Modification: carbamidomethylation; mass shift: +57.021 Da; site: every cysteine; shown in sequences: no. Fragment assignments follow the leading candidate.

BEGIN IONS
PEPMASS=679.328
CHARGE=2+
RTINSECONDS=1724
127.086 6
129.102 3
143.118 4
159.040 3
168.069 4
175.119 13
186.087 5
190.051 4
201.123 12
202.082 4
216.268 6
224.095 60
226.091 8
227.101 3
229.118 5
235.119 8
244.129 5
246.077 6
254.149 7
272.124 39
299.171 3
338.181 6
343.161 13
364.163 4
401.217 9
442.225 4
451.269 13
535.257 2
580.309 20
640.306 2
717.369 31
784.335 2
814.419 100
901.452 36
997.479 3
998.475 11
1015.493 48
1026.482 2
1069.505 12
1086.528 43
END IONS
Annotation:
| m/z | ion |
|---|---|
| 159.040 | b1 |
| 175.119 | y1 |
| 186.087 | internal AN |
| 202.082 | internal NS |
| 235.119 | internal PH |
| 244.129 | a2 |
| 272.124 | b2 |
| 299.171 | internal IAN |
| 338.181 | y2 |
| 343.161 | b3 |
| 364.163 | internal PHE |
| 442.225 | y7-H2O²⁺ |
| 451.269 | y3 |
| 535.257 | y9-NH3²⁺ |
| 580.309 | y4 |
| 640.306 | internal PHELY |
| 717.369 | y5 |
| 814.419 | y6 |
| 901.452 | y7 |
| 997.479 | y8-H2O |
| 998.475 | y8-NH3 |
| 1015.493 | y8 |
| 1069.505 | y9-NH3 |
| 1086.528 | y9 |
Best hit: [+43.0058]-DIANSPHELYR (high)
Theoretical neutral mass: 1356.6422 Da
Matched intensity: 75%
Bond coverage: 10 of 10
Source protein: Collagen alpha-2(VI) chain (Col6a2, Q02788)

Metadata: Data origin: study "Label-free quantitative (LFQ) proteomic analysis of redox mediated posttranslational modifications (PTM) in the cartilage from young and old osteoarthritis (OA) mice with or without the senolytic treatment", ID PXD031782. Material from Mus musculus was analysed. Sample conditions: strain: C57BL/6; material: knee joint cartilage; health: osteoarthritis (anterior cruciate ligament transection). The sample was digested using trypsin. These spectra were measured on Q Exactive HF.